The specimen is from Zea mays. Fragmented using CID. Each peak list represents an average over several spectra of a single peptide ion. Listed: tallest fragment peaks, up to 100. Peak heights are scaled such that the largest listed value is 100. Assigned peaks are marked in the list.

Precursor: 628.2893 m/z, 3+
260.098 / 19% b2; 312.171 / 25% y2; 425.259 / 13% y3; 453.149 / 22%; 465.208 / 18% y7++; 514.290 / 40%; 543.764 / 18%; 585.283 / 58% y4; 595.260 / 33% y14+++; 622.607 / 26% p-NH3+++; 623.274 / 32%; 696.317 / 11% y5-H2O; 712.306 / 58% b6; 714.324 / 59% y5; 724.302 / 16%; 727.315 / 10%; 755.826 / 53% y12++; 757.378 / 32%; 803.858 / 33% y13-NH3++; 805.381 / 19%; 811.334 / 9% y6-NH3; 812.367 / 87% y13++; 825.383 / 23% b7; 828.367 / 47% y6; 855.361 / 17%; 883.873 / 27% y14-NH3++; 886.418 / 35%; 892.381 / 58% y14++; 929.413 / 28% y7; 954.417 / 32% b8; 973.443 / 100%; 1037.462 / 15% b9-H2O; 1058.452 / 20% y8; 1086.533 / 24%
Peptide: VC[+57.0215]LSHDIETNEC[+57.0215]LHR - 0.99
Modified residues: carbamidomethylation on C2 and carbamidomethylation on C12 | Elemental formula: C76H123N25O27S2 | Monoisotopic mass: 1881.8462 Da | Explained intensity: 67% | Bond coverage: 11 of 14 | Residues whose order the peaks leave open: S4-D6, H14-R15